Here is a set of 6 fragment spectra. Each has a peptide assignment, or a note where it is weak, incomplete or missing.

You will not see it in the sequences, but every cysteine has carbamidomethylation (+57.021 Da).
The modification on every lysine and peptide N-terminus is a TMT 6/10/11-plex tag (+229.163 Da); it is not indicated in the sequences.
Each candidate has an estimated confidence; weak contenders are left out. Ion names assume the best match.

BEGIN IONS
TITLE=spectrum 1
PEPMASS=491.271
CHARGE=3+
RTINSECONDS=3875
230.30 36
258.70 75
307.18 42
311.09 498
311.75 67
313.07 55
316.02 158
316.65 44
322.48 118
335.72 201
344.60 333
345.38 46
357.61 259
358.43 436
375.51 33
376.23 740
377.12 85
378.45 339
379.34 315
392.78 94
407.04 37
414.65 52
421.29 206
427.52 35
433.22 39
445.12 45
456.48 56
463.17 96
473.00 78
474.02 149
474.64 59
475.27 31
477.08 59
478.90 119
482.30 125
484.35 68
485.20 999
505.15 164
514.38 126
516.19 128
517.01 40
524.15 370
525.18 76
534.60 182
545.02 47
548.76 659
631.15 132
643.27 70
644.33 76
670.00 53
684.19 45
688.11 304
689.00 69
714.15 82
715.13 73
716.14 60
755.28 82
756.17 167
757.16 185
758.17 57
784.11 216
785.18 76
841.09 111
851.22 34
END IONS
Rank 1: unknown

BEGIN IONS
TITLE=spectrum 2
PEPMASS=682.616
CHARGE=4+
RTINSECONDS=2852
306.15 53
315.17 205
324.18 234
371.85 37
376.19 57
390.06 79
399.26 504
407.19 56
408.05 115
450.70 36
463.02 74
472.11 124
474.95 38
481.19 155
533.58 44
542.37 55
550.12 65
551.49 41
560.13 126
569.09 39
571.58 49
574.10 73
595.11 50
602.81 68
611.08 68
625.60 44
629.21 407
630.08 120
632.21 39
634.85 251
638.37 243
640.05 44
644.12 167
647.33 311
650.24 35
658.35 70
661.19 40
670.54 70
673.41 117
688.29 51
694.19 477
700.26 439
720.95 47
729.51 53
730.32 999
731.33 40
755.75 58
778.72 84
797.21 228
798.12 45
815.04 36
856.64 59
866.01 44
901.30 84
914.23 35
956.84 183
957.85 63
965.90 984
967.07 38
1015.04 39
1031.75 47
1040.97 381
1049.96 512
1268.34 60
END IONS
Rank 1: no peptide assigned

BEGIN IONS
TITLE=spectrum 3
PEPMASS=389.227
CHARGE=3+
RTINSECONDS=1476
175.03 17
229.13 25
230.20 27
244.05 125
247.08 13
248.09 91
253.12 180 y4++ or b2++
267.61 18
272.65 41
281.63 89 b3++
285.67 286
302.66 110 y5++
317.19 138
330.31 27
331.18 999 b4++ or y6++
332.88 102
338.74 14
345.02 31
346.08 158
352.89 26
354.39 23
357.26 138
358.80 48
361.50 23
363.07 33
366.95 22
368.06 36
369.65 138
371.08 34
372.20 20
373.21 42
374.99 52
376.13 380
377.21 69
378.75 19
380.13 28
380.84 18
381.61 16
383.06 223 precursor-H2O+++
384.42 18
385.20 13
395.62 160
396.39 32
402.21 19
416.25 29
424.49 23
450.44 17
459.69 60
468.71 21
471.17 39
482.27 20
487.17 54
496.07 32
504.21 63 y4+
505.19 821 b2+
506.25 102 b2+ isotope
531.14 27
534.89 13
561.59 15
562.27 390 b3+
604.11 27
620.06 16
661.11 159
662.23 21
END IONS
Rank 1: QFGVELSR with an M+1 precursor [likely, 80%]

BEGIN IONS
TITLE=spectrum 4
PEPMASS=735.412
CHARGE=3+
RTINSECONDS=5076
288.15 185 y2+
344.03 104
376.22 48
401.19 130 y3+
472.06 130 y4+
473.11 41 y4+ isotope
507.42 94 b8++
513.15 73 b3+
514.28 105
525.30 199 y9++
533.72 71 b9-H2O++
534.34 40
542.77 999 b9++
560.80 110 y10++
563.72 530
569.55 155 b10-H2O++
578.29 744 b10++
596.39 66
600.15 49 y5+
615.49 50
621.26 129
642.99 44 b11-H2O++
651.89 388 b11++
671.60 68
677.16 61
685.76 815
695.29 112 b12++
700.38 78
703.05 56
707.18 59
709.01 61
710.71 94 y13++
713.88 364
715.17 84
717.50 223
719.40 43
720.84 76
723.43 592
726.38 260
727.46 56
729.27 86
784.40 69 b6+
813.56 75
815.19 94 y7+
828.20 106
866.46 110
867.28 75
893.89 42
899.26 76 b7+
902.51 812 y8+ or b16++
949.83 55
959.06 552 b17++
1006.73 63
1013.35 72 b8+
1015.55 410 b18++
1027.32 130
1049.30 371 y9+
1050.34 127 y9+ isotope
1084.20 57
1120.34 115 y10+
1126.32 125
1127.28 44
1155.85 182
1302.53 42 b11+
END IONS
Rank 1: ALVTLGN(+0.98)NAAFSTNQAIIR [toss-up, 60%] / ALVTLGNN(+0.98)AAFSTNQAIIR [long shot, 35%]
Too few site-determining ions to place the modification firmly.
Organism: Mus musculus

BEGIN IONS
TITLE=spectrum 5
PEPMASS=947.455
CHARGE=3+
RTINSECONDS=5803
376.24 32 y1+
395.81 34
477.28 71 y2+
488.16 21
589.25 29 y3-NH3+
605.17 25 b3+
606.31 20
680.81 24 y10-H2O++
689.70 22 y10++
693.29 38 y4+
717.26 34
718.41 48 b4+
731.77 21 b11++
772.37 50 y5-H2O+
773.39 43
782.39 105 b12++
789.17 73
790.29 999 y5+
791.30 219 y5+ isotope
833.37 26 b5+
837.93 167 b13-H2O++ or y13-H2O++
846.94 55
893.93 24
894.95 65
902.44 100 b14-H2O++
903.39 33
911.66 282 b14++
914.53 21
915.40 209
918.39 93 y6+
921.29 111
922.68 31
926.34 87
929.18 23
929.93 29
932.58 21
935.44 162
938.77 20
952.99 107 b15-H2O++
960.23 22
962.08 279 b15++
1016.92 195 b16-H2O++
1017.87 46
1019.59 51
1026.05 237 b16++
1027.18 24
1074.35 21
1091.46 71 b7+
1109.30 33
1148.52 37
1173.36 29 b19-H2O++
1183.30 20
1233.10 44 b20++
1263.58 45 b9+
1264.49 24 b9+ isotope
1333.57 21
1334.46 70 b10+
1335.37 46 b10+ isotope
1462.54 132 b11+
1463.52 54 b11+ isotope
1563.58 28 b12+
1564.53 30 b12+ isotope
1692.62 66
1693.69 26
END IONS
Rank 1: PFMLDEEGDAQTEETQPSETK [near certain, 99%]
Chemical formula: C115[13C]8H192N26[15N]2O46S
Bonds covered: 14 of 20
Organism: Mus musculus
Residues the ladder does not order: P1-M3, G8-D9, S18-E19

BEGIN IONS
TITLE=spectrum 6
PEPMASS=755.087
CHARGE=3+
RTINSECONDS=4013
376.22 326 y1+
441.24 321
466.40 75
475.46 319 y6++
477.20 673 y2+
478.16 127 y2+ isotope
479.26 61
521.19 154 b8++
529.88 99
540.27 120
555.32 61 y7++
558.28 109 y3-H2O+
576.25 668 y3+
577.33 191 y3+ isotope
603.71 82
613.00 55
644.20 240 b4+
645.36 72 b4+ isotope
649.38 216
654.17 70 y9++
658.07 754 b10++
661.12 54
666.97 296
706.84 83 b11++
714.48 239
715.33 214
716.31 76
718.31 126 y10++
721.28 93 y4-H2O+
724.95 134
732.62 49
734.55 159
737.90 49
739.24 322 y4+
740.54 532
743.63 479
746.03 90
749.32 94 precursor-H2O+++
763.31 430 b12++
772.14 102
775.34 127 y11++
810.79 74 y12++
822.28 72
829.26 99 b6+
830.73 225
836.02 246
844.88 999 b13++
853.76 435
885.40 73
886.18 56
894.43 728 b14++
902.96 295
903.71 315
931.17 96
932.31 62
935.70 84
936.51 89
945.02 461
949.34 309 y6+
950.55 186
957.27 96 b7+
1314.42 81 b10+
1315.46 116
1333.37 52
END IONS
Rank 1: SITIANQT(-18.01)NCPLYVTK [very likely, 85%]
Chemical formula: C95[13C]8H169N23[15N]2O29S
Bonds covered: 12 of 15
Organism: Mus musculus
Residues the ladder does not order: S1-I4

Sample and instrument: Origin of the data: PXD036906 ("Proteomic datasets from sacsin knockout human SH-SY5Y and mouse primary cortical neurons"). Sample species: Mus musculus. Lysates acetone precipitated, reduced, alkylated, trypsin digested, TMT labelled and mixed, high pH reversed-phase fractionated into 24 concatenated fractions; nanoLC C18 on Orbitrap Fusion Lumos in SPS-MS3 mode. Enzymatic digestion was performed using trypsin. Fragmentation = CID. Fragment tolerance: 0.5 m/z.